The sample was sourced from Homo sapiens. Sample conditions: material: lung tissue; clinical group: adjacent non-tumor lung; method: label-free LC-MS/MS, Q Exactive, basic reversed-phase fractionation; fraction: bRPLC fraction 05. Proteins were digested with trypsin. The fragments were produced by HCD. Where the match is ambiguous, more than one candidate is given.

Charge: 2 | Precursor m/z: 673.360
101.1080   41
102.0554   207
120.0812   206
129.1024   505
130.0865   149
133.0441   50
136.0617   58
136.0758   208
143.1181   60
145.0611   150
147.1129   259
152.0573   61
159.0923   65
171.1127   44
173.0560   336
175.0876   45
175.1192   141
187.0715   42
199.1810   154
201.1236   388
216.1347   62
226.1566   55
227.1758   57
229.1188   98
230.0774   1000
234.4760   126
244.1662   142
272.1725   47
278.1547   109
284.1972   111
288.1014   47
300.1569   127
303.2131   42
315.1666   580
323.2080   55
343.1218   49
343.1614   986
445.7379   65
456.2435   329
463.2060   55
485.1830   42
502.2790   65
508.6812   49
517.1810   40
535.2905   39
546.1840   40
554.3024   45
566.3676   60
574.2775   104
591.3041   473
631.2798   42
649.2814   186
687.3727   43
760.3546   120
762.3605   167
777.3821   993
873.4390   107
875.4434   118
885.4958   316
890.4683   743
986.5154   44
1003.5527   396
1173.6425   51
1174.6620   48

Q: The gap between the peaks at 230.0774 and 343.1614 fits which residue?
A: The two peaks differ by 113.0840; this matches leucine or isoleucine (L/I), residue mass 113.0841.

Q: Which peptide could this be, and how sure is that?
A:
1. [Carbamyl]-EGLLLWC[Carbamidomethyl]QRK [very likely, 90%]

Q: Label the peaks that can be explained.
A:
101.1080  Imm-K
102.0554  Imm-E
129.1024  y1-H2O
130.0865  y1-NH3
133.0441  Imm-C(cam)
143.1181  int. GL-CO
145.0611  a1
147.1129  y1
159.0923  Imm-W
171.1127  int. GL
173.0560  b1
199.1810  int. LL-CO
227.1758  int. LL
230.0774  b2
284.1972  int. GLL
303.2131  y2
315.1666  a3
343.1614  b3
445.7379  y6^2
456.2435  b4
502.2790  y7^2
574.2775  y4-NH3
591.3041  y4
631.2798  int. WC[Carbamidomethyl]QR
760.3546  y5-NH3
777.3821  y5
873.4390  y6-NH3
890.4683  y6
986.5154  y7-NH3
1003.5527  y7

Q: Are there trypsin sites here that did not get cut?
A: Missed cleavages: 1; C-terminal to R9.

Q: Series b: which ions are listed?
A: b1, b2, b3 and b4.

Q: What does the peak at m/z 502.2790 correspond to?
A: m/z 502.2790 is identified as y7^2, representing the last 7 residues (LLWCQRK), charge 2+.